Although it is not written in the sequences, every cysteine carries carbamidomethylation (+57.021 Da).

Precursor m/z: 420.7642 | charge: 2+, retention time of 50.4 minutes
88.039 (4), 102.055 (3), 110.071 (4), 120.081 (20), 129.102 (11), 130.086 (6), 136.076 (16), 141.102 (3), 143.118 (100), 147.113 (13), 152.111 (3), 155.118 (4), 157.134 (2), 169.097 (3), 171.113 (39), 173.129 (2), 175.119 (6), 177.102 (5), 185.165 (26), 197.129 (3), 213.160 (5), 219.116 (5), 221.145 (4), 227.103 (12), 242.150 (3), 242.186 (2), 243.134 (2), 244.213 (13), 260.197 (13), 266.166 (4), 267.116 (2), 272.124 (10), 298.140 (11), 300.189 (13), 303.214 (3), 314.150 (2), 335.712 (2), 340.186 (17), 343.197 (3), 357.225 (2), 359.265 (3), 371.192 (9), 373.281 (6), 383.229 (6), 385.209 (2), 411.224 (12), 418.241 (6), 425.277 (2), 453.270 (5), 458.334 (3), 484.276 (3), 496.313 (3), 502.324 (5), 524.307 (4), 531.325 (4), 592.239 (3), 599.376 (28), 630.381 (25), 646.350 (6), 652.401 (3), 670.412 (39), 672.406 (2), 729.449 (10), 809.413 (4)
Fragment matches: 102.055 [E immonium]; 129.102 [y(1)-H2O]; 130.086 [y(1)-NH3]; 141.102 [int. AP-CO]; 143.118 [a(2)]; 147.113 [y(1)]; 169.097 [int. AP]; 171.113 [b(2)]; 227.103 [int. PE]; 242.150 [b(3)]; 242.186 [y(2)-H2O]; 243.134 [int. EI]; 260.197 [y(2)]; 298.140 [int. APE]; 300.189 [y(5)++]; 335.712 [y(6)++]; 340.186 [int. PEI]; 373.281 [y(3)]; 411.224 [int. IAPE]; 453.270 [int. PEII]; 502.324 [y(4)]; 599.376 [y(5)]; 652.401 [y(6)-H2O]; 670.412 [y(6)]
Plausible peptides:
  GIAPEIIK, 99%
PTMs: none
Monoisotopic mass: 839.5117 Da
Mass error: +2.6 ppm
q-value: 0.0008
Probable co-eluting peptide: M[+15.9949]VGFYDLDRK/3 at m/z 420.54, with 303.214 [y(2)]; 418.241 [y(3)]; 531.325 [y(4)]; 646.350 [y(5)]; 809.413 [y(6)]

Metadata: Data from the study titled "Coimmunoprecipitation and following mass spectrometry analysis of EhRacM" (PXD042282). Organism: Entamoeba histolytica HM-1:IMSS. The proteins had been digested by trypsin. Mass spectrometer: Orbitrap Fusion Lumos.